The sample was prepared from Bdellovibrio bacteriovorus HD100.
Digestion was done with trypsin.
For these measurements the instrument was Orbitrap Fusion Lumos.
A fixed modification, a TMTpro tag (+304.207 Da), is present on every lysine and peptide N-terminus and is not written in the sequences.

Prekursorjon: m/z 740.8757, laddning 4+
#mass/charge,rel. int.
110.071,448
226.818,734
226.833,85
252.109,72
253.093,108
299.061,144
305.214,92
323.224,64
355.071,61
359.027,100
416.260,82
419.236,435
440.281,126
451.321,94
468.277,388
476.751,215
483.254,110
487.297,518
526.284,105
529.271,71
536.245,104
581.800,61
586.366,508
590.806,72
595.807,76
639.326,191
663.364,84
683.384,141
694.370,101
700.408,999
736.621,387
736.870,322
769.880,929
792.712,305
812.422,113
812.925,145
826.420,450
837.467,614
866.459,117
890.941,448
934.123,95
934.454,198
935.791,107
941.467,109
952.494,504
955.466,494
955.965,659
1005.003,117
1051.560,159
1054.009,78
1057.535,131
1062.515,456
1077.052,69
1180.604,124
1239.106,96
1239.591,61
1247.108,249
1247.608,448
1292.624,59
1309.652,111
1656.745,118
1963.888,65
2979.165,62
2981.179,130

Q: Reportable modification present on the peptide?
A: No modification to report.

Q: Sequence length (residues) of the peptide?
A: Residue count: 22.

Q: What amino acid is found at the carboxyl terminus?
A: R, arginine.

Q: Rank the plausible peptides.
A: {"YPEDRPQSFNIEEVDHNVAQLR": 0.99}

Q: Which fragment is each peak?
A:
  700.408 y6
  769.880 b10^2
  955.965 b13^2+i
  837.467 y7
  487.297 y4
  586.366 y5
  952.494 y8
  955.466 b13^2
  1062.515 b15^2
  826.420 b11^2
  890.941 b12^2
  1247.608 y21^2+i
  110.071 imm H
  419.236 y7^2
  468.277 b1
  736.621 prec-NH3^4
  736.870 prec-NH3^4+i
  1247.108 y21^2
  476.751 y8^2
  639.326 b8^2
  1051.560 y9
  683.384 y6-NH3
  440.281 a1
  1180.604 y10
  1005.003 b14^2
  1309.652 y11
  483.254 b5^2
  253.093 internal-DH
  526.284 y9^2
  694.370 b3
  305.214 whole tag
  416.260 y3
  1054.009 b15-NH3^2
  595.807 b7^2
  252.109 internal-HN
  590.806 y10^2
  581.800 y10-H2O^2
  1292.624 y11-NH3

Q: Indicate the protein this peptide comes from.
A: Membrane protein (Bd1578, Q6MMP8), residues 69 to 90.

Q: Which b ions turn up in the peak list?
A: b1, b3, b5, b7, b8, b10, b11, b12, b13, b14 and b15.

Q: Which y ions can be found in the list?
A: y3, y4, y5, y6, y7, y8, y9, y10, y11 and y21.